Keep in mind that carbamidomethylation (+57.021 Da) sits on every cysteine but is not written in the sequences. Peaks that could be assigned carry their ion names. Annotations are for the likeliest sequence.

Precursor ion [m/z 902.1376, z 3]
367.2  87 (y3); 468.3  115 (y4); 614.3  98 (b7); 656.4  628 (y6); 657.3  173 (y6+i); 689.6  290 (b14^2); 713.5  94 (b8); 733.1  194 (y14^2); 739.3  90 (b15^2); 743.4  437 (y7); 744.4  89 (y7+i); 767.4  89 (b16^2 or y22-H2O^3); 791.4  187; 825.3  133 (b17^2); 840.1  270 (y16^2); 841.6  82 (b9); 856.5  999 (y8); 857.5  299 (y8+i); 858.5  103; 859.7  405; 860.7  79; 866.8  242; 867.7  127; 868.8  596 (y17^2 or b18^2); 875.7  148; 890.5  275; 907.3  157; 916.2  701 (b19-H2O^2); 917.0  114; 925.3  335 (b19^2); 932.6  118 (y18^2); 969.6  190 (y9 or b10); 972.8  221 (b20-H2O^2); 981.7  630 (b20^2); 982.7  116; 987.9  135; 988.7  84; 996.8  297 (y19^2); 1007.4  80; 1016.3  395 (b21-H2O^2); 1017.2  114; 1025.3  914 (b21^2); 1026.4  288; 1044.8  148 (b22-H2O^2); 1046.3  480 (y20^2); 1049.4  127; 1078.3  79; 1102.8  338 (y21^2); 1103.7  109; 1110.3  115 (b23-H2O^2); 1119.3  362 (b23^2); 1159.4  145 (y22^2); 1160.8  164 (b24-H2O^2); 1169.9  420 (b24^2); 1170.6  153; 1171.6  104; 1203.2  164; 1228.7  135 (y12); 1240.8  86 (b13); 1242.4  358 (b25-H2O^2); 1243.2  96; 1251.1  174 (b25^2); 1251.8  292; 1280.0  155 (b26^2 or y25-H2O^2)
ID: GATASLLVQQGTLHVGDSIISGMTYGK (99%)
Elemental formula: C117H194N32O39S; Bond coverage: 16 of 26; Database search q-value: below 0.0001; Taxon: Eubacterium limosum

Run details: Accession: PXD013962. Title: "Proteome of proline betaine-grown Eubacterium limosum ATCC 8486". Sample source (organism): Eubacterium limosum. Recorded for this sample: strain: ATCC 8486; material: cells; medium: defined medium with 50 mM proline betaine; treatment: growth substrate proline betaine. Digestion of the proteins employed trypsin. The peptides were measured on Orbitrap Fusion. Fragment tolerance: 0.5 m/z.